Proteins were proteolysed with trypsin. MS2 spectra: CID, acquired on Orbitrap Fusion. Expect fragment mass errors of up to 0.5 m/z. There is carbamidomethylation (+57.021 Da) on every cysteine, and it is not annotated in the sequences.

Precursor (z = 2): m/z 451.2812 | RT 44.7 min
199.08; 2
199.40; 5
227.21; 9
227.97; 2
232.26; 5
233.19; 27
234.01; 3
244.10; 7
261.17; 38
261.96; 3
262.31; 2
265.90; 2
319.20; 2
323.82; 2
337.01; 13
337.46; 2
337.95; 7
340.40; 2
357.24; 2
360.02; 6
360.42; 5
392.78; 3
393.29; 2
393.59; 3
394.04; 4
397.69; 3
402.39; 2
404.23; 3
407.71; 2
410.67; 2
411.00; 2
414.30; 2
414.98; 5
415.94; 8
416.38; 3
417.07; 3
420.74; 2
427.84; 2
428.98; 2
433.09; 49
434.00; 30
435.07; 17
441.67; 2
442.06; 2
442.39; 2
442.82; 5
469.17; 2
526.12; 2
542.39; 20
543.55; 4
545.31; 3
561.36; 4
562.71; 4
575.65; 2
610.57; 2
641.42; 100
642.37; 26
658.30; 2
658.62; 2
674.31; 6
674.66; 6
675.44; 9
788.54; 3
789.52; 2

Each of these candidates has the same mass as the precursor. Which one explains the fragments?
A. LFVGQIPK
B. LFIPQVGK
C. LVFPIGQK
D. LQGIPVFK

A, peptide LFVGQIPK.

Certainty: 98%
Fragment annotation: [(244.10, "y2"), (542.39, "y5"), (641.42, "y6"), (788.54, "y7"), (261.17, "b2"), (545.31, "b5"), (658.30, "b6"), (227.21, "y2-NH3"), (233.19, "a2"), (543.55, "y5 isotope"), (642.37, "y6 isotope")]